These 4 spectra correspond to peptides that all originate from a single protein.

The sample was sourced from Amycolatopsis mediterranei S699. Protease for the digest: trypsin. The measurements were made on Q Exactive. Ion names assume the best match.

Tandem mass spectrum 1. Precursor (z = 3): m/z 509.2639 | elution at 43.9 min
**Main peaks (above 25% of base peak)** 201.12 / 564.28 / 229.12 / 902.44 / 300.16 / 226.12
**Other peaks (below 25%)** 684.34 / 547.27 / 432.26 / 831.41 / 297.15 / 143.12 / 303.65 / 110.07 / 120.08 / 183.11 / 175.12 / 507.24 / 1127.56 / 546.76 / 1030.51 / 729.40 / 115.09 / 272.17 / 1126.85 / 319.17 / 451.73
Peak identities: 110.07 -> H immonium, 120.08 -> F immonium, 175.12 -> y1, 201.12 -> a2, 226.12 -> internal PQ, 229.12 -> b2, 297.15 -> internal PQA, 300.16 -> b3, 319.17 -> y3, 432.26 -> y4, 451.73 -> y8 2+, 507.24 -> y9-NH3 2+, 547.27 -> y5, 564.28 -> y10 2+, 684.34 -> y6, 831.41 -> y7, 902.44 -> y8, 1030.51 -> y9, 1127.56 -> y10
Top hit: DLAVPQAFHDLGSR (prob. 99%)

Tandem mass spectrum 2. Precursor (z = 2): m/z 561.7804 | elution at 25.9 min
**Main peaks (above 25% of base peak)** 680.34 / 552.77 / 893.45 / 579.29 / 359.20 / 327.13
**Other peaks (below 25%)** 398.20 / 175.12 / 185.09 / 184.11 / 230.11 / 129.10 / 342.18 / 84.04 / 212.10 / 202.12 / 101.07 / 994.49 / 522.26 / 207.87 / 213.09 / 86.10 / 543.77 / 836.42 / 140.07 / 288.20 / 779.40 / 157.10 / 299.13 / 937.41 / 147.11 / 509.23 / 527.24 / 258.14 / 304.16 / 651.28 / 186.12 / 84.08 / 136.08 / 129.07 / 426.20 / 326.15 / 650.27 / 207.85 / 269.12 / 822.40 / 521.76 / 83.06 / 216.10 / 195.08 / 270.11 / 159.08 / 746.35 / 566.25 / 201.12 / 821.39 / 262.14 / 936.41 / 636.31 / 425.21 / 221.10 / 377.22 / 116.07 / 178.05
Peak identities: 84.04 -> Q-NH3 immonium, 101.07 -> a1, 129.10 -> internal GV-CO, 136.08 -> Y immonium, 157.10 -> internal GV, 159.08 -> internal TG, 175.12 -> y1, 185.09 -> internal PS, 201.12 -> internal VT, 202.12 -> a2, 212.10 -> b2-H2O, 213.09 -> b2-NH3, 216.10 -> internal TGG, 230.11 -> b2, 258.14 -> internal GVT, 269.12 -> b3-H2O, 270.11 -> b3-NH3, 326.15 -> b4-H2O, 327.13 -> b4-NH3, 342.18 -> y3-NH3, 359.20 -> y3, 425.21 -> b5-H2O, 426.20 -> b5-NH3, 522.26 -> y4, 527.24 -> b6-NH3, 552.77 -> parent-H2O 2+, 579.29 -> y5, 680.34 -> y6, 746.35 -> b8-H2O, 779.40 -> y7, 836.42 -> y8, 893.45 -> y9, 994.49 -> y10
Top hit: QTGGVTGYPSR (prob. 99%)

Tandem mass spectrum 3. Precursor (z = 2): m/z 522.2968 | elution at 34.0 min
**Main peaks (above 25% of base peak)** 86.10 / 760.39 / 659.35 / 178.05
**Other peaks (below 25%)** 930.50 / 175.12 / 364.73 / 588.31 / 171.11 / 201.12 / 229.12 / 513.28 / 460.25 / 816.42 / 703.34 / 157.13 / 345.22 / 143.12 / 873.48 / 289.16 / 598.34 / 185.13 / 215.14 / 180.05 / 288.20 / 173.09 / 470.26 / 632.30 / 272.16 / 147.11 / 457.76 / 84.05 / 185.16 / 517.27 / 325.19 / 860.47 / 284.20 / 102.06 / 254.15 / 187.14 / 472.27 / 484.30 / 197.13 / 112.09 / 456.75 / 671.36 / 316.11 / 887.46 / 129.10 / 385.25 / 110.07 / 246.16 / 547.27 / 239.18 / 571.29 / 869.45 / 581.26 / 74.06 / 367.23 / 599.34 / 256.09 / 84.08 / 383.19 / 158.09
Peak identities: 74.06 -> T immonium, 84.05 -> Q-NH3 immonium, 86.10 -> L/I immonium, 112.09 -> R-NH3 immonium, 143.12 -> a2, 158.09 -> y1-NH3, 171.11 -> b2, 173.09 -> internal TA, 175.12 -> y1, 187.14 -> internal LT-CO, 197.13 -> internal LT-H2O, 215.14 -> internal LT, 246.16 -> y2, 254.15 -> internal GLT-H2O, 272.16 -> internal GLT, 284.20 -> b3, 345.22 -> y3, 367.23 -> b4-H2O, 385.25 -> b4, 456.75 -> y9-H2O 2+, 460.25 -> y4, 571.29 -> y5-NH3, 588.31 -> y5, 659.35 -> y6, 760.39 -> y7, 873.48 -> y8, 930.50 -> y9
Top hit: IGLTAQDVAR (prob. 99%)
Another precursor seems to contribute: VEIADIDNR, charge 2, m/z 522.77; its peaks: 229.12 -> b2, 289.16 -> y2, 517.27 -> y4, 632.30 -> y5, 703.34 -> y6, 816.42 -> y7

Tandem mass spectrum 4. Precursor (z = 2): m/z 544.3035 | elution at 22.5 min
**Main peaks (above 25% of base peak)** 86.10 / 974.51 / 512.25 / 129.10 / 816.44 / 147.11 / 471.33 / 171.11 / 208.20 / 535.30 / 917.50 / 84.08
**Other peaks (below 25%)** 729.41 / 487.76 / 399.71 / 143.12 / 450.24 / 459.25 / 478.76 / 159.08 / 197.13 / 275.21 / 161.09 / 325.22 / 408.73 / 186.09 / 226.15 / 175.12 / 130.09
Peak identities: 84.08 -> K-NH3 immonium, 86.10 -> L/I immonium, 129.10 -> y1-H2O, 130.09 -> y1-NH3, 143.12 -> a2, 147.11 -> y1, 159.08 -> internal GT, 171.11 -> b2, 197.13 -> internal PV, 275.21 -> y2, 325.22 -> internal PVK, 408.73 -> y7 2+, 450.24 -> y8-H2O 2+, 459.25 -> y8 2+, 471.33 -> y4, 478.76 -> y9-H2O 2+, 487.76 -> y9 2+, 535.30 -> parent-H2O 2+, 729.41 -> y6, 816.44 -> y7, 917.50 -> y8, 974.51 -> y9
Top hit: LGTSEEPVKK (prob. 99%)

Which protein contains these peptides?
1-deoxy-D-xylulose-5-phosphate synthase (dxs, A0A9R0NV05).

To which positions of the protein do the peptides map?
QTGGVTGYPSR (91-101), DLAVPQAFHDLGSR (582-595), IGLTAQDVAR (602-611), LGTSEEPVKK (621-630).

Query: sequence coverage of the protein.
45 of 635 residues covered (7%).